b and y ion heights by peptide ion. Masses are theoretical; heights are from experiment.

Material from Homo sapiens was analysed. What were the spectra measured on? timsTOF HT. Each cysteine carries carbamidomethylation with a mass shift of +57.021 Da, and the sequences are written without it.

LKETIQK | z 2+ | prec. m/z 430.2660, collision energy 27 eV
(275.171, 18) = y2, (371.229, 19) = b3,
(388.255, 16) = y3, (472.277, 23) = b4,
(489.303, 11) = y4, (585.361, 10) = b5,
(618.346, 100) = y5, (746.441, 39) = y6

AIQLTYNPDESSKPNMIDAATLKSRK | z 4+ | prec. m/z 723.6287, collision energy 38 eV
(313.187, 33) = b3, (518.341, 58) = y4,
(551.833, 72) = y10^2+, (631.425, 87) = y5,
(690.382, 62) = b6, (722.901, 51) = y13^2+,
(732.473, 35) = y6, (803.510, 39) = y7,
(874.547, 36) = y8, (938.501, 100) = y17^2+,
(989.574, 56) = y9, (996.015, 44) = y18^2+,
(1044.541, 65) = y19^2+, (1102.658, 24) = y10,
(1233.618, 38) = y22^2+, (1444.794, 73) = y13

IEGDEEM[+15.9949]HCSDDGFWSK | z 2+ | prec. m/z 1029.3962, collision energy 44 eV
(420.224, 100) = y3, (739.341, 100) = y6,
(820.303, 100) = b7, (854.368, 65) = y7,
(1101.431, 90) = y9, (1238.490, 65) = y10,
(1638.568, 82) = b14

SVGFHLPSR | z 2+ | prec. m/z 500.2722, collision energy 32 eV
(244.129, 13) = b3, (262.151, 10) = y2,
(359.204, 100) = y3, (391.198, 6) = b4,
(472.288, 93) = y4, (528.257, 16) = b5,
(609.347, 89) = y5, (641.341, 6) = b6,
(756.415, 17) = y6, (813.437, 94) = y7,
(825.425, 12) = b8, (912.505, 4) = y8

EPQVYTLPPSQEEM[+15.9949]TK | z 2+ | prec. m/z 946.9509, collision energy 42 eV
(355.161, 19) = b3, (454.230, 23) = b4,
(524.238, 19) = y4, (617.293, 39) = b5,
(653.281, 17) = y5, (718.341, 18) = b6,
(781.340, 11) = y6, (831.425, 43) = b7,
(928.477, 11) = b8, (965.424, 15) = y8,
(1062.477, 100) = y9, (1175.561, 16) = y10,
(1240.621, 10) = b11, (1276.609, 35) = y11,
(1439.672, 25) = y12

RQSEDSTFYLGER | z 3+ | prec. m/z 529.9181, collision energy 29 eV
(361.183, 88) = y3, (474.267, 100) = y4,
(616.269, 48) = b5, (637.330, 90) = y5,
(703.301, 46) = b6, (784.399, 58) = y6,
(804.348, 68) = b7, (951.417, 42) = b8

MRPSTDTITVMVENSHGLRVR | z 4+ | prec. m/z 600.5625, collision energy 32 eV
(288.149, 49) = b2, (395.182, 48) = b7^2+,
(469.768, 38) = y8^2+, (502.247, 37) = b9^2+,
(534.289, 16) = y9^2+, (573.281, 28) = b5,
(583.823, 22) = y10^2+, (600.394, 33) = y5,
(649.343, 100) = y11^2+, (688.308, 69) = b6,
(698.878, 34) = y12^2+, (749.401, 74) = y13^2+,
(789.356, 24) = b7, (805.943, 23) = y14^2+,
(824.485, 22) = y7, (856.467, 50) = y15^2+,
(902.440, 30) = b8, (938.528, 14) = y8,
(985.477, 23) = b18^2+, (1003.488, 33) = b9